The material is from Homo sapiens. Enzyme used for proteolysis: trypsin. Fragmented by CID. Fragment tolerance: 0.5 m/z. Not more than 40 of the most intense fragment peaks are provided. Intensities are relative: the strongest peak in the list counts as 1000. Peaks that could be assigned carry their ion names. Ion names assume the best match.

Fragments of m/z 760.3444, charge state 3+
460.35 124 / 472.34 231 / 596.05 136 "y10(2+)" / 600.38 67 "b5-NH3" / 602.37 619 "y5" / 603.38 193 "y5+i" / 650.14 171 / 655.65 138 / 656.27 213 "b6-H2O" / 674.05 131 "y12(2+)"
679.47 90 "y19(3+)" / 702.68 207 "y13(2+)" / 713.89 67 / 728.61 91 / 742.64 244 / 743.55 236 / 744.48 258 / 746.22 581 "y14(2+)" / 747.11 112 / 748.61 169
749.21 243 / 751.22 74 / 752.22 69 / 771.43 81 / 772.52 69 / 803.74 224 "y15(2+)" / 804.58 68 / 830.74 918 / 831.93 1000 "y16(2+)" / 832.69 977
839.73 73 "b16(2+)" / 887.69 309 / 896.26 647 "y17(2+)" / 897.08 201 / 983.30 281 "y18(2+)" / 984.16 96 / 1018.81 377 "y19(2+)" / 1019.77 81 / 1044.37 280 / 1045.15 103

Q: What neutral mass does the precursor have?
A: The value is 2278.011 Da, the product of (m/z − 1.00728) and 3.

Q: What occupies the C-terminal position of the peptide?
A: Residue: arginine (R).

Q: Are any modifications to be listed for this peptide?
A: Yes, it is modified: propionamide on C4.

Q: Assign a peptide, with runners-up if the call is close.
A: QDAC[+71.0371]QGDSGGVFAVRDPNTDR
Assignment confidence: 90%

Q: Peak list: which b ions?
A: b16.

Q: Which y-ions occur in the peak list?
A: y5, y10, y12, y13, y14, y15, y16, y17, y18 and y19.

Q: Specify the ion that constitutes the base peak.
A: m/z 831.93 represents y16(2+), namely the last 16 residues (GDSGGVFAVRDPNTDR), charge 2+.

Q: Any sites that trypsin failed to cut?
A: 1 left uncut: after R15.